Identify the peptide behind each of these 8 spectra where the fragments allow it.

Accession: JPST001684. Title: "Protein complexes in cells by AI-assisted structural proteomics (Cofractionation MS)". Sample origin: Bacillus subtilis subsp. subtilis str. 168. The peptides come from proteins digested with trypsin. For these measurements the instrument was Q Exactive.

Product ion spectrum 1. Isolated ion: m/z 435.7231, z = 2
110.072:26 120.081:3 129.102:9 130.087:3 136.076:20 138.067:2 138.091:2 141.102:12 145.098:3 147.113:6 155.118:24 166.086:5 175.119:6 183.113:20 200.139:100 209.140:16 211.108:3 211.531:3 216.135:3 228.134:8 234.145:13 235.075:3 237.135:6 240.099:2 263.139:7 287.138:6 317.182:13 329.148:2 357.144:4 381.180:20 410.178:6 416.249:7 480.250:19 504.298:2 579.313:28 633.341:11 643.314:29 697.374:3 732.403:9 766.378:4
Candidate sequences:
  NIYVM(+15.99)SK	0.99
Share of listed intensity explained: 63%; From protein: Glutamine synthetase (glnA, P12425); Location: 371-377; Measured neutral mass: 869.432 Da
Assigned peaks: 129.102 (y1-H2O); 130.087 (y1-NH3); 136.076 (Y immonium); 147.113 (y1); 200.139 (a2); 211.108 (b2-NH3); 216.135 (y2-H2O); 228.134 (b2); 234.145 (y2); 235.075 (M(+15.99)S internal); 263.139 (YV internal); 317.182 (y3-CH4SO); 381.180 (y3); 410.178 (YVM(+15.99) internal); 416.249 (y4-CH4SO); 480.250 (y4); 579.313 (y5-CH4SO); 643.314 (y5)

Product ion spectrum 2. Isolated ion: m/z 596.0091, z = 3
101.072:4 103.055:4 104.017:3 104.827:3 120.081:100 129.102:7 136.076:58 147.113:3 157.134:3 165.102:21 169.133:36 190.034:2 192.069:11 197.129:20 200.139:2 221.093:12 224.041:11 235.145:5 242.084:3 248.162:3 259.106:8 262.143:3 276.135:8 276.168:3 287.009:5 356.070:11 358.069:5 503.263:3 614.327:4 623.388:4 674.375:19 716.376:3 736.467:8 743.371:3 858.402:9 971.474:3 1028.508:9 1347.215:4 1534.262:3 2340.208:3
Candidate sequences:
  KLNAPVLFTQPDTLTK	0.90
Share of listed intensity explained: 34%; From protein: Amidase enhancer (lytB, Q02113); Location: 108-123; Measured neutral mass: 1785.005 Da
Assigned peaks: 101.072 (Q immonium); 120.081 (F immonium); 129.102 (y1-H2O); 147.113 (y1); 248.162 (y2); 623.388 (b6); 674.375 (y6); 736.467 (b7)

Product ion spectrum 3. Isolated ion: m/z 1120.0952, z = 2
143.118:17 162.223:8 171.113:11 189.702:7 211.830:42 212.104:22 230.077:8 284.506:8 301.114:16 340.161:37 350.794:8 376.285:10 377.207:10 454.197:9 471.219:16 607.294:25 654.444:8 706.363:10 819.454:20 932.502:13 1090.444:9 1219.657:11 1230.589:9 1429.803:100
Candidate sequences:
  AVADNPNQPLSSLLLVTETEK	0.90
Share of listed intensity explained: 72%; From protein: Surfactin synthase subunit 2 (srfAB, Q04747); Location: 2503-2523; Measured neutral mass: 2238.176 Da
Assigned peaks: 143.118 (a2); 171.113 (b2); 212.104 (NP internal); 230.077 (DN internal); 301.114 (ADN internal); 340.161 (PNQ internal); 377.207 (y3); 454.197 (b5-NH3); 471.219 (b5); 607.294 (y5); 706.363 (y6); 819.454 (y7); 1219.657 (y11); 1429.803 (y13)

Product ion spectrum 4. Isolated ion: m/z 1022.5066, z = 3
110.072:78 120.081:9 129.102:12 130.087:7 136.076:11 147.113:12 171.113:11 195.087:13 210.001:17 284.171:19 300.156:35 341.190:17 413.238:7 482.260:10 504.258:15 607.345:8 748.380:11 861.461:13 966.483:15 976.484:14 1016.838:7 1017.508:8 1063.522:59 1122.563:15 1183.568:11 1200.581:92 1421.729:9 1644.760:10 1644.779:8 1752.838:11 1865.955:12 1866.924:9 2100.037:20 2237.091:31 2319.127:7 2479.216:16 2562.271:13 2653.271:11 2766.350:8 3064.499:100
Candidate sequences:
  LGELC[+71.0371]LEHGVTVVSDEIHSDLMLYGHK	0.90
From protein: Cystathionine beta-lyase PatB (patB, Q08432); Location: 185-211; Measured neutral mass: 3064.498 Da
Assigned peaks: 110.072 (H immonium); 129.102 (y1-H2O); 130.087 (y1-NH3); 136.076 (Y immonium); 147.113 (y1); 171.113 (b2); 195.087 (HG internal); 284.171 (y2); 300.156 (b3); 341.190 (y3); 413.238 (b4); 504.258 (y4); 748.380 (y6); 861.461 (y7); 966.483 (b8); 976.484 (y8); 1016.838 (precursor-NH3^3); 1063.522 (y9); 1122.563 (b10); 1183.568 (y21^2); 1200.581 (y10); 1421.729 (b13); 1644.760 (y14); 1752.838 (b16); 1865.955 (b17); 2100.037 (y19); 2237.091 (y20); 2479.216 (y22); 2562.271 (b23); 2653.271 (y23); 2766.350 (y24)

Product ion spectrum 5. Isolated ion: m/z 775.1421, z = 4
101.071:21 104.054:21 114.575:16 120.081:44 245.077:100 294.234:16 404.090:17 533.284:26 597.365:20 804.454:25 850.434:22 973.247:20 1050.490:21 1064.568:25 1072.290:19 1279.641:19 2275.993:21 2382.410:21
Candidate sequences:
  RLVEVQQTSAMLTTFNEVDMTAVMNLR	0.60
Measured neutral mass: 3096.539 Da
Assigned peaks: 101.071 (Q immonium); 104.054 (M immonium); 120.081 (F immonium); 533.284 (y4); 597.365 (b5); 804.454 (y7); 1050.490 (y9)

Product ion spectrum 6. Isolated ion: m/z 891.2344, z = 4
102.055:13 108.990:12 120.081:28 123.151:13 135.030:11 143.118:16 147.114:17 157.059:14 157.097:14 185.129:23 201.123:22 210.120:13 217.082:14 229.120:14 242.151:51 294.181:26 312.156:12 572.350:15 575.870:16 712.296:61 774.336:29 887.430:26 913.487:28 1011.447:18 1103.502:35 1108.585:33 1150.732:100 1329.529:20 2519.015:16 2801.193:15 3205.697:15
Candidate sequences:
  IAGIVDGGPTGIGVESTVLSC[+71.0371]ADDIPVLLRPGGITK	0.60
Measured neutral mass: 3560.908 Da
Assigned peaks: 102.055 (E immonium); 147.114 (y1); 157.097 (GV internal); 185.129 (b2); 201.123 (y4-NH3^2); 217.082 (ES internal); 229.120 (VE internal); 242.151 (b3); 572.350 (y6); 575.870 (y11^2); 913.487 (y17^2); 1108.585 (b13); 1150.732 (y11)

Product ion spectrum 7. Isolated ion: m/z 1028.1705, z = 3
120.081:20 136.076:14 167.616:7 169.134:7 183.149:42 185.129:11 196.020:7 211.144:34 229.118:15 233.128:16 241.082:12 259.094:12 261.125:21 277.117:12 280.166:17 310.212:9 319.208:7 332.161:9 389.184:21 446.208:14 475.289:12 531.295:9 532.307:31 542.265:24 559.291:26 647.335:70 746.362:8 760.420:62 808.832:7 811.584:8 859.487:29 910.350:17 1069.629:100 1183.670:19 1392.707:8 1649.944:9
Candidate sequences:
  ALM(+15.99)NLGFDPYFEEEDINPIVLNGLNTK	0.60
Measured neutral mass: 3081.490 Da
Assigned peaks: 120.081 (F immonium); 136.076 (Y immonium); 185.129 (b2); 310.212 (PIV internal); 332.161 (b3); 446.208 (b4); 475.289 (y4); 531.295 (a5); 532.307 (y5); 542.265 (b5-NH3); 559.291 (b5); 746.362 (b7-NH3)

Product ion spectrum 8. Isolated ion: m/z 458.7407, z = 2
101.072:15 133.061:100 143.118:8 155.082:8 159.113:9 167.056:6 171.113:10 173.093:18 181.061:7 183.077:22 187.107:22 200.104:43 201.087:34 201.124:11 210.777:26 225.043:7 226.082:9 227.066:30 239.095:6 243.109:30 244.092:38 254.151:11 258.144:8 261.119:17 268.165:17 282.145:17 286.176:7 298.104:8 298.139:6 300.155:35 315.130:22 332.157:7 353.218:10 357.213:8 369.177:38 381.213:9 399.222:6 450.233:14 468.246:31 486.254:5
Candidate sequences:
  EAVVSVAQN	0.99
Share of listed intensity explained: 75%; From protein: Ketol-acid reductoisomerase (NADP(+)) (ilvC, P37253); Location: 334-342; Measured neutral mass: 915.467 Da
Assigned peaks: 101.072 (Q immonium); 133.061 (y1); 143.118 (AV-CO internal); 159.113 (VS-CO internal); 171.113 (AV internal); 173.093 (a2); 183.077 (b2-H2O); 187.107 (VS internal); 200.104 (AQ internal); 201.087 (b2); 243.109 (y2-H2O); 244.092 (y2-NH3); 258.144 (SVA internal); 261.119 (y2); 268.165 (VVS-H2O internal); 282.145 (b3-H2O); 286.176 (VVS internal); 300.155 (b3); 315.130 (y3-NH3); 332.157 (y3); 357.213 (AVVS internal); 381.213 (b4-H2O); 399.222 (b4); 450.233 (precursor-NH3^2); 468.246 (b5-H2O); 486.254 (b5)